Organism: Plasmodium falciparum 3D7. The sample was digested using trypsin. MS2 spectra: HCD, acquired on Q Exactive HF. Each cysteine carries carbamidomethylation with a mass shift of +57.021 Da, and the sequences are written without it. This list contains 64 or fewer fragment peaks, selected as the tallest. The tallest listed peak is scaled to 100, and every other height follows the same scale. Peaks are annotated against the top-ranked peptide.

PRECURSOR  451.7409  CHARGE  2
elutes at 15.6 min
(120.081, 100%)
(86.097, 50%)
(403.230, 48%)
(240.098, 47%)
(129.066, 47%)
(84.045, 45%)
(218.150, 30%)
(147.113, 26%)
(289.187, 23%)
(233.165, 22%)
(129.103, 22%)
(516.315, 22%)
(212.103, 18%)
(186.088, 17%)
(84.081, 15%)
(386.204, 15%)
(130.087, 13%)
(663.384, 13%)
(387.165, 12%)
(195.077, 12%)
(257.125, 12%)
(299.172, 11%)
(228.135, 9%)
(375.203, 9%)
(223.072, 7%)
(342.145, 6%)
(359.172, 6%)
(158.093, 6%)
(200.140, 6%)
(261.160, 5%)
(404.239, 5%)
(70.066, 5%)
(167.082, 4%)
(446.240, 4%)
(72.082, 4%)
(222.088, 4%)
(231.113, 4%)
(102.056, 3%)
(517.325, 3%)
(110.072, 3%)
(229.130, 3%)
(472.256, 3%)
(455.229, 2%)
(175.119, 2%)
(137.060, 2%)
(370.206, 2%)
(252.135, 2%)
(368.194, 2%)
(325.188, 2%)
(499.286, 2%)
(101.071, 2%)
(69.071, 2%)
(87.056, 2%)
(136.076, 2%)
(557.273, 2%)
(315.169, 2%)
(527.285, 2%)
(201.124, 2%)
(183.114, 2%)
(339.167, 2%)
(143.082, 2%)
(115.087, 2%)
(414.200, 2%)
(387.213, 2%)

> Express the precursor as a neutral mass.
Multiplying (m/z − 1.00728) by 2 gives a neutral mass of 901.467 Da.

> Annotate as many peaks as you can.
84.05 is immonium E-H2O | 84.08 is immonium K-NH3 | 87.06 is immonium N | 101.07 is a1 | 102.06 is immonium E | 129.10 is y1-H2O | 130.09 is y1-NH3 | 147.11 is y1 | 200.14 is y2-H2O | 201.12 is y2-NH3 | 218.15 is y2 | 386.20 is y4-NH3 | 403.23 is y4 | 557.27 is b5

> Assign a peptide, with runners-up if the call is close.
QKNEGQAK
Posterior probability: 95%
Runners-up: none close

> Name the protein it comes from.
PRE-binding protein (PF3D7_1011800, Q8IJS7), residues 100 to 107.